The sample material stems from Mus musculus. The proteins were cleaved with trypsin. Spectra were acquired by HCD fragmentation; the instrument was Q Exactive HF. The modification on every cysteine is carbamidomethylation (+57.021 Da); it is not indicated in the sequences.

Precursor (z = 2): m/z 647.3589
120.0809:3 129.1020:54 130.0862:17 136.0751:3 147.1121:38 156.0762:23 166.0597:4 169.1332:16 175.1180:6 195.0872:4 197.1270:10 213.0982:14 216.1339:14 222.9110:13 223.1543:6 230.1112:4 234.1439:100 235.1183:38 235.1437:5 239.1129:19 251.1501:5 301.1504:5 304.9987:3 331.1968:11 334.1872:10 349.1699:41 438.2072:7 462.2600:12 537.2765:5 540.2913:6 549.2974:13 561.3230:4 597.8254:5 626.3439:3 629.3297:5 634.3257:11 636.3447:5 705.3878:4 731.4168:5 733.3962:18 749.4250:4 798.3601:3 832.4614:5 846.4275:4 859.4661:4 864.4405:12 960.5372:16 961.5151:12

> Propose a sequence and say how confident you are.
VPHTQAVVLN[+0.9840]SK, probability 0.99

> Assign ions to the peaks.
y1-H2O at 129.1020, y1-NH3 at 130.0862, y1 at 147.1121, a2 at 169.1332, b2 at 197.1270, y2-H2O at 216.1339, internal-TQ at 230.1112, y2 at 234.1439, internal-PH at 235.1183, internal-HT at 239.1129, internal-TQA at 301.1504, b3 at 334.1872, y3 at 349.1699, internal-HTQA at 438.2072, y4 at 462.2600, y10-H2O++ at 540.2913, y10++ at 549.2974, y5 at 561.3230, y11++ at 597.8254, b6 at 634.3257, y7 at 731.4168, b7 at 733.3962, b8 at 832.4614, y9 at 960.5372

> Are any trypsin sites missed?
No, none.

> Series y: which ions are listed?
y1, y2, y3, y4, y5, y7, y9, y10 and y11.